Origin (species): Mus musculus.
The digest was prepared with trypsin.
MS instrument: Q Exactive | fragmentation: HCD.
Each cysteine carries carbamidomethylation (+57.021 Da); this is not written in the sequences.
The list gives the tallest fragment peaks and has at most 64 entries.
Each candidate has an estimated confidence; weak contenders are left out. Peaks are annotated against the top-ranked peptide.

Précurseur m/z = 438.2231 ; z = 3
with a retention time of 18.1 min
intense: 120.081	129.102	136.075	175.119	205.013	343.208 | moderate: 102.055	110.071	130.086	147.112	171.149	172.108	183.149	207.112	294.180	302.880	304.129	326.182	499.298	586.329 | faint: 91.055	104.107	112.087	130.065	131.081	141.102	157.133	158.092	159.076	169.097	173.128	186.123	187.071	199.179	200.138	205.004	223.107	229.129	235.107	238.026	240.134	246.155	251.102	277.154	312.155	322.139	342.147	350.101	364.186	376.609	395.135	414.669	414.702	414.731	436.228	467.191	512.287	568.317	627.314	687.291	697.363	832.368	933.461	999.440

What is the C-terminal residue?
R = arginine.

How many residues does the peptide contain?
Number of residues: 12.

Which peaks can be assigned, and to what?
imm(E) (102.055), imm(R-17) (112.087), AS-28 internal (131.081), imm(Y) (136.075), PA-28 internal (141.102), y1-17 (158.092), AS internal (159.076), PA internal (169.097), y3^2+ (172.108), y1 (175.119), a2 (207.112), SY-28 internal (223.107), y2-17 (229.129), b2 (235.107), y2 (246.155), SY internal (251.102), YL internal (277.154), b3-18 (304.129), b3 (322.139), y3-17 (326.182), y3 (343.208), SYL internal (364.186), y8^2+ (414.731), b4-18 (467.191), y5 (499.298), y6-18 (568.317), y6 (586.329), y7-18 (697.363)

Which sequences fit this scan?
YASYLESGVPAR
Probability correct: 99%